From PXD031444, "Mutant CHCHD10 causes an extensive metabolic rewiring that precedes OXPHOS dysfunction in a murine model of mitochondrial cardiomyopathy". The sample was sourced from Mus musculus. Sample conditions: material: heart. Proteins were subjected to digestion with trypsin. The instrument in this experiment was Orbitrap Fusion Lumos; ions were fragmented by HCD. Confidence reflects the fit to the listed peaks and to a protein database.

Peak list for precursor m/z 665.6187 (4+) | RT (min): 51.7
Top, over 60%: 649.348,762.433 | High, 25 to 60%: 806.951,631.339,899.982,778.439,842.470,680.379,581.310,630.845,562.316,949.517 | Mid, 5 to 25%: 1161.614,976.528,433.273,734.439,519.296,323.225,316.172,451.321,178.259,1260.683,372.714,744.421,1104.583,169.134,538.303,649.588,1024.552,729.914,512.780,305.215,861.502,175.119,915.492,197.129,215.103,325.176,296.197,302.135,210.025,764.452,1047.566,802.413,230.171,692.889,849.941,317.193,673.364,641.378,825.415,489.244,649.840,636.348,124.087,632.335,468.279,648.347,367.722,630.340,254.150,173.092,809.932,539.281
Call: [+304.2071]-NRHEIAVM[+15.9949]LLEGGANPDAK[+304.2071]
Probability correct: 0.90
Modified residues: a TMTpro tag on the N-terminus, oxidation on M8 and a TMTpro tag on K19; Elemental formula: C102[13C]14H193N29[15N]4O35S; Mass error: +1.8 ppm; Bond coverage: 5 of 18; Order taken from the database: N1-M8, L10-G12, G13-N15, P16-A18
Assignments: b_12²⁺ 842.470 | y_4 734.439 | y_1 451.321 | whole tag 305.215 | b_9²⁺ 692.889 | b_8²⁺ 636.348 | y_4²⁺ 367.722